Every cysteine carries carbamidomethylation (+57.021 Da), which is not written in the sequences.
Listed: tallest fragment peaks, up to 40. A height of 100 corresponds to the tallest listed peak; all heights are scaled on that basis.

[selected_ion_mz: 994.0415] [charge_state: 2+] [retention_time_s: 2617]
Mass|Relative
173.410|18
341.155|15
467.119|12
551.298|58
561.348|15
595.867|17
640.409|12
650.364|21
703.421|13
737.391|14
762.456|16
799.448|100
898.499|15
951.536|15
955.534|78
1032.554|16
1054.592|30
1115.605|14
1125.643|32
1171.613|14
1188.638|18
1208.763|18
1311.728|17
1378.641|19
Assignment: LGLTGFSWAVGVPGSVGGAVR 90%
Theoretical neutral mass: 1986.0687 Da; Error: -0.1 ppm; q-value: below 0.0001; From protein: UDP-N-acetylenolpyruvoylglucosamine reductase (murB, A0A0D8FWK6); Order not fixed by the main ion series: L1-S7, P13-R21
Marked peaks:
* 799.45 = y9
* 955.53 = y11
* 1125.64 = y13
* 1054.59 = y12
* 1188.64 = b12
* 1311.73 = y14
* 1032.55 = b10
* 898.50 = y10

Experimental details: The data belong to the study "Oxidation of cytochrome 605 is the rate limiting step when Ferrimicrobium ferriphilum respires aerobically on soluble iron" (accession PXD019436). The sample under study is from Ferrimicrobium acidiphilum DSM 19497. Conditions of this sample: strain: DSM 19497; material: cells. Protease: trypsin. Note that the data were acquired on Orbitrap Fusion with HCD fragmentation.